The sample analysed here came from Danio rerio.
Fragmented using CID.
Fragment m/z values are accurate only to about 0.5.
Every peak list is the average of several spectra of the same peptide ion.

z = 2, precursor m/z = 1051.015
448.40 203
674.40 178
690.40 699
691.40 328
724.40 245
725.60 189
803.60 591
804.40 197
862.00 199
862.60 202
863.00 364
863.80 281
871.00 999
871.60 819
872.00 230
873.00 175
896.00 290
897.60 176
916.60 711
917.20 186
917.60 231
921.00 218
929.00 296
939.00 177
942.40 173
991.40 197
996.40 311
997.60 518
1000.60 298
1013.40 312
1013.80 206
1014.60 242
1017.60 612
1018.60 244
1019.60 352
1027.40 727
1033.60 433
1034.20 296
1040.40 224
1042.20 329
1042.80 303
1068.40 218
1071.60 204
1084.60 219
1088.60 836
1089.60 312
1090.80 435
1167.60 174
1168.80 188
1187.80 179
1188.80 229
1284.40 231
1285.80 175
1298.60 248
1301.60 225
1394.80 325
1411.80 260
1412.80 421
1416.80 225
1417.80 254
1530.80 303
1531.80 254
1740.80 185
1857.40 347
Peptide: NMDPLNDNVATLLNQSVDK 0.99
Calculated monoisotopic mass: 2100.0157 Da
Bonds covered: 11 of 18
Residues whose order the peaks leave open: N1-D3, P4-L5, N14-Q15, S16-K19
Peak identities: 871.00: y16(2+) | 1088.60: y10 | 916.60: y8 | 690.40: y6 | 1017.60: y9 | 803.60: y7 | 1042.20: prec-H2O(2+) | 691.40: y6+i | 1089.60: y10+i | 1013.40: b9 | 996.40: b9-NH3 | 1530.80: y14 | 1000.60: y9-NH3 | 1411.80: b13 | 1531.80: y14+i | 1298.60: b12 | 1018.60: y9+i | 1301.60: y12 | 1416.80: y13 | 1084.60: b10 | 1071.60: y10-NH3 | 448.40: y4 | 862.00: y16-H2O(2+) | 804.40: y7+i | 1740.80: b16 or y16 | 1187.80: y11 | 1167.60: b11-H2O